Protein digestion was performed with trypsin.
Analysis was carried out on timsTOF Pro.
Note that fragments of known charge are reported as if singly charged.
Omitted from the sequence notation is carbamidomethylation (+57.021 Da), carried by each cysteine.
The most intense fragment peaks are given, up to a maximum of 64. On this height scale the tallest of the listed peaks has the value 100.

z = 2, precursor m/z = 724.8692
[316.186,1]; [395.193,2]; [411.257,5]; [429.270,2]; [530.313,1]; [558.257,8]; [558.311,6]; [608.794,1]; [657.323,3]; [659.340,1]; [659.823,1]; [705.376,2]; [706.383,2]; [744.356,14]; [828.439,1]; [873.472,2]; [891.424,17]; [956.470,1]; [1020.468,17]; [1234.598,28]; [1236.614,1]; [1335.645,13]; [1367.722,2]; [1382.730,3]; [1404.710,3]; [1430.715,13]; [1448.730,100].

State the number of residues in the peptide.
Residue count: 11.

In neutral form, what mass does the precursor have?
Result 1447.724 Da; calc: (m/z − 1.00728) × 2.

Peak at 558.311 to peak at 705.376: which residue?
Delta = 147.065; match: phenylalanine (F) (residue mass 147.068).

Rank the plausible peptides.
- LTK[+86.0368]EFSVYM[+15.9949]TK, 0.90

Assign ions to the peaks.
1448.73 = p; 1234.60 = y9; 891.42 = y7; 1020.47 = y8; 744.36 = y6; 1335.65 = y10; 558.26 = y4; 558.31 = b4; 411.26 = b3-H2O; 657.32 = y5; 429.27 = b3; 395.19 = y3; 705.38 = b5; 873.47 = b7-H2O; 608.79 = y9-H2O 2+; 316.19 = int. TK[+86.0368]; 530.31 = a4; 956.47 = y8-CH4SO

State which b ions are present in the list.
b3, b4 and b5.

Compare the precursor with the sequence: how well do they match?
The calculated m/z comes out at 724.8707, for an error of -2.1 ppm.

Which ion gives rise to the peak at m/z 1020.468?
m/z 1020.468 is identified as y8, representing the last 8 residues (EFSVYMTK), charge 1+.